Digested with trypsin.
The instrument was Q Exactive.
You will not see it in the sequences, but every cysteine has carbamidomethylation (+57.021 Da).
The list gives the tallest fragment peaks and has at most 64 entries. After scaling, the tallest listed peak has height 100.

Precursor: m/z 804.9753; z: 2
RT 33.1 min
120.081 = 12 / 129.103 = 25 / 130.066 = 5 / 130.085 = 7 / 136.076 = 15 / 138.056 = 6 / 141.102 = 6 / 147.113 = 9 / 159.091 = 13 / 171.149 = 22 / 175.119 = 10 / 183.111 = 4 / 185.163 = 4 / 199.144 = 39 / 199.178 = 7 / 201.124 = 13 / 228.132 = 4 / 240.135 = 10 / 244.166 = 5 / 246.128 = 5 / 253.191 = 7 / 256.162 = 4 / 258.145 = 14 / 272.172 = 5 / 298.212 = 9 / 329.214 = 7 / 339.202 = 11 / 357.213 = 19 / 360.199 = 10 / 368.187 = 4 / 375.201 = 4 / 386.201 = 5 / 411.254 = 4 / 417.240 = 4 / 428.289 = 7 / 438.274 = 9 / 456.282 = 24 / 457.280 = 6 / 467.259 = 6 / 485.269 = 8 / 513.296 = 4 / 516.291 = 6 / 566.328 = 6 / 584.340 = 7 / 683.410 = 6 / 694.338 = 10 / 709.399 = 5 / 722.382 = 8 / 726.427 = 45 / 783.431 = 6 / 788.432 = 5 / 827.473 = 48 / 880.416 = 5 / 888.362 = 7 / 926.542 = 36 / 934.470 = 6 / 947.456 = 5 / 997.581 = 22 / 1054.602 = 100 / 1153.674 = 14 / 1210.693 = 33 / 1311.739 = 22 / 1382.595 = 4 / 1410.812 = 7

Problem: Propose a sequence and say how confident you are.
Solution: {"VVVTGVGAVTPLGVGAGR": "99%"}

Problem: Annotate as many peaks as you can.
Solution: 175.119 y1 | 360.199 y4 | 516.291 y6 | 726.427 y8 | 827.473 y9 | 926.542 y10 | 997.581 y11 | 1054.602 y12 | 1153.674 y13 | 1210.693 y14 | 1311.739 y15 | 1410.812 y16 | 199.144 b2 | 298.212 b3 | 456.282 b5 | 683.410 b8 | 709.399 y8-NH3 | 438.274 b5-H2O | 171.149 a2 | 428.289 a5 | 183.111 internal VT-H2O | 201.124 internal VT | 228.132 internal VGA | 240.135 internal VTG-H2O | 258.145 internal VTG | 357.213 internal VVTG

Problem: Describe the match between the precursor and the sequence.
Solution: We calculate m/z 804.9752, so the error is +0.1 ppm.

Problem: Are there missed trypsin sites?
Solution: None were missed.

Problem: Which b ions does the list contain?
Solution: b2, b3, b5 and b8.

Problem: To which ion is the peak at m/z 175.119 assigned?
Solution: It is y1 at m/z 175.119: the last residue (R), charge 1+.